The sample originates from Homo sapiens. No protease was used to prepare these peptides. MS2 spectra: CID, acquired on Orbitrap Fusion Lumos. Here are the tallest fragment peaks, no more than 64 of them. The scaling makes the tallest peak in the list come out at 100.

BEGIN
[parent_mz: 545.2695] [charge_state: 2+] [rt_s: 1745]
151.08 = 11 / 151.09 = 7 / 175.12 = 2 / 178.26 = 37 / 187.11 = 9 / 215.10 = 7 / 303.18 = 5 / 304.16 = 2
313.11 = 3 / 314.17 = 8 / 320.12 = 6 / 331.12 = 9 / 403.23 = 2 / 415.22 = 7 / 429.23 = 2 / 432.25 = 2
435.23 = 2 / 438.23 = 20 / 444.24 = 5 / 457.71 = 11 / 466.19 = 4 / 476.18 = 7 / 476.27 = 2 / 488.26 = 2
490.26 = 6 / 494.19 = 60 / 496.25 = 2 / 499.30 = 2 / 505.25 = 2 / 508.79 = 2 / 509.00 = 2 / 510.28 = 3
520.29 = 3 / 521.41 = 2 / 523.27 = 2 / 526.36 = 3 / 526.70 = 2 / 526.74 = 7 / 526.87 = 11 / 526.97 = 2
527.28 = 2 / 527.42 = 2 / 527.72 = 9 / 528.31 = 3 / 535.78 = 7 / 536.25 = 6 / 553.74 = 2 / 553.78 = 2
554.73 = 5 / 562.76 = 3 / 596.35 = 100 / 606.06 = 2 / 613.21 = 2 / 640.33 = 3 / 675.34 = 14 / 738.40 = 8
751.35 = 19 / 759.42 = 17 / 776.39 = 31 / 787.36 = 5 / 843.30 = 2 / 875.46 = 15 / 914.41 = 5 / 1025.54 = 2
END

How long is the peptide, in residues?
Number of residues: 9.

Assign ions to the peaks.
- y1+, 175.12
- y2+, 303.18
- y4+, 499.30
- y5+, 596.35
- y6+, 759.42
- y7++, 444.24
- b3+, 331.12
- b4+, 494.19
- b7+, 787.36
- b3-H2O+, 313.11
- b4-H2O+, 476.18
- a4+, 466.19

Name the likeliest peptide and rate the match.
DSQYPPVQR (prob. 99%)

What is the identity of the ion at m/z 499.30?
The ion observed at m/z 499.30 is y4+. It represents the last 4 residues (PVQR), charge 1+.

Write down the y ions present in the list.
y1, y2, y4, y5, y6 and y7.